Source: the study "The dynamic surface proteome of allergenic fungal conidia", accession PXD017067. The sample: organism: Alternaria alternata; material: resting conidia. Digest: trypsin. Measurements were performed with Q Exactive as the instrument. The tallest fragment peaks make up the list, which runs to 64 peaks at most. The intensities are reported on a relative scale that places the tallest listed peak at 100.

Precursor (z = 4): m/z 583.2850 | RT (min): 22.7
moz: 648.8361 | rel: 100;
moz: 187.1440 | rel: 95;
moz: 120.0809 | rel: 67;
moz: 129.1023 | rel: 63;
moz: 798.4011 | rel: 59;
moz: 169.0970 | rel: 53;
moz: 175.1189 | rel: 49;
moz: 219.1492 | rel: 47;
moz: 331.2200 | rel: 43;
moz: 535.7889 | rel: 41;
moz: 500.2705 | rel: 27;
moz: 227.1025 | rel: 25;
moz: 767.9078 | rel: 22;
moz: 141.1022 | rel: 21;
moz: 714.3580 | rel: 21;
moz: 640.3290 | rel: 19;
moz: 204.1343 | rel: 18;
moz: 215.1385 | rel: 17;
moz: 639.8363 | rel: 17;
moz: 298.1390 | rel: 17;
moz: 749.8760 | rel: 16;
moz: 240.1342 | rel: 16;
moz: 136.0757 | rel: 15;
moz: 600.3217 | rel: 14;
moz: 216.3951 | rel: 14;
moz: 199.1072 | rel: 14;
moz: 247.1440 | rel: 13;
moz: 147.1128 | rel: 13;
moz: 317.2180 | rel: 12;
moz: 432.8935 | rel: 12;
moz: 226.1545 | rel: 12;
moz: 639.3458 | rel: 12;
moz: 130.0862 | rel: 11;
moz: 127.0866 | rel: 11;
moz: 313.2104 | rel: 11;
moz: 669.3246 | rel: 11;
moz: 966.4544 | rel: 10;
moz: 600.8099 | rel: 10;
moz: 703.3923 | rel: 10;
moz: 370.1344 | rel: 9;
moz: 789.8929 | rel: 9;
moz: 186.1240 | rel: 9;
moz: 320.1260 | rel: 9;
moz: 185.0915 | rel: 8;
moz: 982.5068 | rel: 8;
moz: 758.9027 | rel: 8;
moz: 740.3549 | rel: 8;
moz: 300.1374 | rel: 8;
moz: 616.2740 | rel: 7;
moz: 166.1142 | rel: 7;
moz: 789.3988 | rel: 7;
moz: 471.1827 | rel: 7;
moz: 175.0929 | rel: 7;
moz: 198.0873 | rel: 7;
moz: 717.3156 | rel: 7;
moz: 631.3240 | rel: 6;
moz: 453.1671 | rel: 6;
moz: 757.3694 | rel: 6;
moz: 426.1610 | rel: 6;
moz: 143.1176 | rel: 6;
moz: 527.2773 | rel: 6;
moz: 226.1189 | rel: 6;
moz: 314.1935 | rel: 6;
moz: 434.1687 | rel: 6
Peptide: VFGDNTTPAMPEAPKQEADRR
Match probability: 99%
Modifications: none
Theoretical neutral mass: 2329.1121 Da
Precursor mass error: -0.5 ppm
Bonds covered: 9 of 20
Protein match: Conidiation-specific expression protein (AA0117_g7277, A0A177DET5)
Precursor neutral mass: 2329.111 Da
Stretches of unproven order: V1-F2, G3-T7, P11-E12, P14-D19
Peak identities: y1 175.1189, y2 331.2200, y2²⁺ 166.1142, y8²⁺ 500.2705, y9²⁺ 535.7889, y11²⁺ 648.8361, y11³⁺ 432.8935, y12²⁺ 714.3580, y13²⁺ 749.8760, y14²⁺ 798.4011, b2 247.1440, y2-H2O 313.2104, y2-NH3 314.1935, y8-NH3 982.5068, y9-NH3²⁺ 527.2773, y11-H2O²⁺ 639.8363, y11-NH3²⁺ 640.3290, y14-H2O²⁺ 789.3988, y14-NH3²⁺ 789.8929, b6-H2O 616.2740, b7-H2O 717.3156, a2 219.1492, internal-PA-CO 141.1022, internal-PA 169.0970, internal-TP 199.1072, internal-PK 226.1545, internal-PE 227.1025, internal-PEA 298.1390, internal-PAM 300.1374, internal-FGD 320.1260, internal-FGDN 434.1687, internal-PKQEAD 669.3246, imm(F) 120.0809